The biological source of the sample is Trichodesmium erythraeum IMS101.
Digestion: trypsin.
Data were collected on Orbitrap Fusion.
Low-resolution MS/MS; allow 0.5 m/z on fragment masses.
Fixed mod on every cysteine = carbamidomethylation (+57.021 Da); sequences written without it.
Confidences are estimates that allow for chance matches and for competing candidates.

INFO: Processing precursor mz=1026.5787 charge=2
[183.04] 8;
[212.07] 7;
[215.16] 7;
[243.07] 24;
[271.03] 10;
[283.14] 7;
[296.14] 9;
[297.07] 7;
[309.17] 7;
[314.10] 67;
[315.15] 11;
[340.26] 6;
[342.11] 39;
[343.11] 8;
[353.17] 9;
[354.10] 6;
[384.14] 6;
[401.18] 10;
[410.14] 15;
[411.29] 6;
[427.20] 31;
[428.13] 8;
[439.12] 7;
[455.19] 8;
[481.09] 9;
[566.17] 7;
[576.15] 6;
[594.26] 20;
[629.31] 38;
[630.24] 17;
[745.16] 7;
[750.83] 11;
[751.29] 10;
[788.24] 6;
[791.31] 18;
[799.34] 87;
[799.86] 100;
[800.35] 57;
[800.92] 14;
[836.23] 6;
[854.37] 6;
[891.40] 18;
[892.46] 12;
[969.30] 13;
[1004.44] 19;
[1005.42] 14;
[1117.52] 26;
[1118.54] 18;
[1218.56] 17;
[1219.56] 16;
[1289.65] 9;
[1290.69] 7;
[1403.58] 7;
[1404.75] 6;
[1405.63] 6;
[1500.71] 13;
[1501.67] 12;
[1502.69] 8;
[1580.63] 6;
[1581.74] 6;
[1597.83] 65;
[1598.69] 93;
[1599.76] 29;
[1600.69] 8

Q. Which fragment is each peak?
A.
- y3 +LLR, 401.18
- y5 +VE, 629.31
- y7 +FD, 891.40
- y8 +I, 1004.44
- y9 +L, 1117.52
- y10 +T, 1218.56
- y11 +A, 1289.65
- y12 +N, 1403.58
- y13 +P, 1500.71
- y13++, 750.83
- y14 +P, 1597.83
- y14++, 799.86
- b4, 243.07
- b5 +V, 342.11
- b6 +I, 455.19
- y2-NH3, 271.03
- y3-NH3, 384.14
- b15-H2O, 1405.63
- a4, 215.16
- a5, 314.10
- a6, 427.20
- y5 isotope, 630.24
- y7 isotope, 892.46
- y8 isotope, 1005.42
- y9 isotope, 1118.54
- y10 isotope, 1219.56
- y12 isotope, 1404.75
- y13 isotope, 1501.67

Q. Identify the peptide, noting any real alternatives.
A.
* GAGGVIPPNATLIFDVELLR	0.99

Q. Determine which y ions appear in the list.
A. y3, y5, y7, y8, y9, y10, y11, y12, y13 and y14.